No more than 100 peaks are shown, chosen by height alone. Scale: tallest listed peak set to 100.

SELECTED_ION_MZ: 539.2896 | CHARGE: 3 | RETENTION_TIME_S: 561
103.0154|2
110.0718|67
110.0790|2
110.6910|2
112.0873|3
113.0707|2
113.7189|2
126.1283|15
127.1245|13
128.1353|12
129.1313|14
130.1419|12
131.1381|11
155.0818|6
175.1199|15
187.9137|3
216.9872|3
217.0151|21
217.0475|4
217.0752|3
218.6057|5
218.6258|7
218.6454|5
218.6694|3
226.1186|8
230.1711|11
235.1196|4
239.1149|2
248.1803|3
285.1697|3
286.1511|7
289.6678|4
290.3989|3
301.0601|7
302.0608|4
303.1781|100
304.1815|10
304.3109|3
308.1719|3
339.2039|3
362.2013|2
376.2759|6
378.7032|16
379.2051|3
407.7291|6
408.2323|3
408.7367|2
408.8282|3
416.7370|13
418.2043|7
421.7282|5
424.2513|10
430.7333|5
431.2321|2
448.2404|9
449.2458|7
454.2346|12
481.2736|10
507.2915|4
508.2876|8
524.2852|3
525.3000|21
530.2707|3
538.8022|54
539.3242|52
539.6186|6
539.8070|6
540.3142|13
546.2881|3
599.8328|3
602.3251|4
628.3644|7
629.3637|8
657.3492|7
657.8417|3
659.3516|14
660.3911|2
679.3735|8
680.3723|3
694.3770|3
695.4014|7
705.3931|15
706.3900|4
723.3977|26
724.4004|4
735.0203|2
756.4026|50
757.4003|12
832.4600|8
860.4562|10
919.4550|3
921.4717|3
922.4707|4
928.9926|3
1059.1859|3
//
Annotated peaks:
mz,ion
110.0718,immonium H
112.0873,immonium R-NH3
126.1283,reporter ion
127.1245,reporter ion
128.1353,reporter ion
129.1313,reporter ion
130.1419,reporter ion
131.1381,reporter ion
155.0818,internal PG
175.1199,y1
226.1186,internal PGA
230.1711,cleaved tag
235.1196,internal HP
239.1149,internal HT
285.1697,y2-H2O
286.1511,y2-NH3
303.1781,y2
304.1815,y2 isotope
339.2039,internal PGAL
362.2013,b5++
378.7032,y7++
379.2051,y7++ isotope
418.2043,y3
421.7282,b6-H2O++
424.2513,b2
430.7333,b6++
431.2321,b6++ isotope
507.2915,b3-H2O
525.3000,b3
546.2881,y10++
599.8328,b10++
602.3251,y5
657.3492,b11++
659.3516,y6
695.4014,a5
705.3931,b5-H2O
706.3900,b5-H2O isotope
723.3977,b5
724.4004,b5 isotope
756.4026,y7
757.4003,y7 isotope
832.4600,a6
860.4562,b6
Sequence: (+229.16)-GHTPTHPGALN(+0.98)QR
Chance of being right: 0.99
Mods: a TMT 6/10/11-plex tag on the N-terminus and deamidation on N11
Bond coverage: 9 of 12
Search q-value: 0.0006
Protein match: Heparan sulfate proteoglycan 2 (Hspg2, F1LTJ5)
Protein positions: 664-676

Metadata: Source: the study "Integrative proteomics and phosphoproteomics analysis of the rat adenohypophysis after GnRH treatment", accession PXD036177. The sample material stems from Rattus norvegicus. Recorded for this sample: material: adenohypophysis; multiplexed conditions: negative control and GnRH (gonadorelin) treated. The protease here was trypsin. Note that the data were acquired on Q Exactive HF with HCD fragmentation.